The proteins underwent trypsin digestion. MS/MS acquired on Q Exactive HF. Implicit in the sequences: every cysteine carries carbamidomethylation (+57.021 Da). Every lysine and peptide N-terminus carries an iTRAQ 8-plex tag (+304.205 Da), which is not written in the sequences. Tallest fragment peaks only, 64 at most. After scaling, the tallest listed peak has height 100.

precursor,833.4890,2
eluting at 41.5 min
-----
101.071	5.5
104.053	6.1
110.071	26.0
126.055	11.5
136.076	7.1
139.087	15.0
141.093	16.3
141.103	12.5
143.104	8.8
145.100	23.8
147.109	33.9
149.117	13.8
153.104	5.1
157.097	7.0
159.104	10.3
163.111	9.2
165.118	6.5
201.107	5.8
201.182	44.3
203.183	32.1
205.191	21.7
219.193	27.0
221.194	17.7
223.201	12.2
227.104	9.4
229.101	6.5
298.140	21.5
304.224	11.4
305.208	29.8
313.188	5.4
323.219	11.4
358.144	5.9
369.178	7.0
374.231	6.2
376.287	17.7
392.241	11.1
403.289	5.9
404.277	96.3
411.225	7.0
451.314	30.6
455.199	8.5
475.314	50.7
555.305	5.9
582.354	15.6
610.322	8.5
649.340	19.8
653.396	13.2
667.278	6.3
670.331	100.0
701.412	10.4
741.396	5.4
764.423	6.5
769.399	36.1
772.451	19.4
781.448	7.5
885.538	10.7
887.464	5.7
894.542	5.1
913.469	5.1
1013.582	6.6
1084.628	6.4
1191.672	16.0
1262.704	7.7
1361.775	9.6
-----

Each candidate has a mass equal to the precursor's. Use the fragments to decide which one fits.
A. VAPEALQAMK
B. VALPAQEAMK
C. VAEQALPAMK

A. b and y ions with a match: 14 for A, 9 for B and 9 for C.

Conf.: almost certain, 99%
What each peak is:
101.071,Imm-Q
104.053,Imm-M
298.140,int APE
313.188,int ALQ
369.178,int APEA
376.287,a1
404.277,b1
411.225,int PEAL
451.314,y1
475.314,b2
582.354,y2
610.322,int PEALQA
653.396,y3
701.412,b4
764.423,y4-NH3
772.451,b5
781.448,y4
885.538,b6
894.542,y5
1013.582,b7
1084.628,b8
1191.672,y8
1262.704,y9